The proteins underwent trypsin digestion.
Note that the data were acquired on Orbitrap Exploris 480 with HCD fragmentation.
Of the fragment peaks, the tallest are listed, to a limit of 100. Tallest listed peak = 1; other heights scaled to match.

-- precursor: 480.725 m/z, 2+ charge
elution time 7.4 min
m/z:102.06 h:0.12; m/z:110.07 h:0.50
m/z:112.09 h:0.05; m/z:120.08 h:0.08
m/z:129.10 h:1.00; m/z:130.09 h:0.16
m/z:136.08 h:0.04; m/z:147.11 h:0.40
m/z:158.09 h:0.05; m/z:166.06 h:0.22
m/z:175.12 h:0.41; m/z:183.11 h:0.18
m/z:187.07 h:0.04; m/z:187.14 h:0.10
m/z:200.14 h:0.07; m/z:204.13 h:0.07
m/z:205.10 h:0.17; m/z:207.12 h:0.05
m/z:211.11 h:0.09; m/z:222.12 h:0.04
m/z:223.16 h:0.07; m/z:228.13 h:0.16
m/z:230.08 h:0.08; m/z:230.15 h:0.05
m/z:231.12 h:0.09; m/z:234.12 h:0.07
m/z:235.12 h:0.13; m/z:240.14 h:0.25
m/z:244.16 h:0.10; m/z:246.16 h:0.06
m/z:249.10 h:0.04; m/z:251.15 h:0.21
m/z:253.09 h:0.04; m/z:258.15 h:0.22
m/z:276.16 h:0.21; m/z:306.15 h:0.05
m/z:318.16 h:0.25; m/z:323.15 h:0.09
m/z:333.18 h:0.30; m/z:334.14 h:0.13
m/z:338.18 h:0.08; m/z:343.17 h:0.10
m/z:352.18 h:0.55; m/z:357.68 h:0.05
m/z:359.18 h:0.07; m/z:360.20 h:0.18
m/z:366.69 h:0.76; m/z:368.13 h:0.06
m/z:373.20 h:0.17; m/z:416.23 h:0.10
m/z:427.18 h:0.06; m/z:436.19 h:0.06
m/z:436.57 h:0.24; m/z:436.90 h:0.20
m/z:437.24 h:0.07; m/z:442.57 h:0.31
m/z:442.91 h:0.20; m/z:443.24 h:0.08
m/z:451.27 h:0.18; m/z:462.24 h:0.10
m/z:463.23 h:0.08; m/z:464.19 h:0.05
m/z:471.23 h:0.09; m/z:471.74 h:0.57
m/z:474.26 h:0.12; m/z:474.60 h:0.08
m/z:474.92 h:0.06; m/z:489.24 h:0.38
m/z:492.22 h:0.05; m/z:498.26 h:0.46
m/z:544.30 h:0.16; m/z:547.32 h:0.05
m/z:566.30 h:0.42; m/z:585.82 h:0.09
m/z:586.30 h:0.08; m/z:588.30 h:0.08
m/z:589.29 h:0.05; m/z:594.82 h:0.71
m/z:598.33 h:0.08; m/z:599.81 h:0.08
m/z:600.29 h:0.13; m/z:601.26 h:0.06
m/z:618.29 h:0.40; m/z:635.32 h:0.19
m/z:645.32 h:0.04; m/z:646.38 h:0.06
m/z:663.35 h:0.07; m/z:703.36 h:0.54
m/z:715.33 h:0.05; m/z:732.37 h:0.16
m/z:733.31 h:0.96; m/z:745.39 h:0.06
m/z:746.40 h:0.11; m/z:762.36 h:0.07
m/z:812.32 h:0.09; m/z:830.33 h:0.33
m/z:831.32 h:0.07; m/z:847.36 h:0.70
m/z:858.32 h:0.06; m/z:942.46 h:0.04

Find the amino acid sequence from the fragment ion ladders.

Precursor m/z 480.725, charge 2+, neutral mass 959.435 Da.

y ladder (C-terminus first), start = water + proton (19.018):
y1 175.12: +156.10 = R
y2 246.16: +71.04 = A
y3 360.20: +114.04 = N
y4 489.24: +129.04 = E
y5 618.29: +129.05 = E
y6 733.31: +115.02 = D
y7 847.36: +114.05 = N
Subtract the last y ion from the whole peptide (MH+): 113.08 = L/I

The peptide matched here is LNDEENAR; its mass is calculated as 959.431 Da. Note that the steps do not separate L from I.

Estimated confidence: 99%
Peak assignments: 175.12: y1 | 246.16: y2 | 360.20: y3 | 489.24: y4 | 618.29: y5 | 733.31: y6 | 847.36: y7 | 228.13: b2 | 158.09: y1-NH3 | 471.23: y4-H2O | 830.33: y7-NH3 | 211.11: b2-NH3 | 200.14: a2 | 102.06: immonium E | 112.09: immonium R-NH3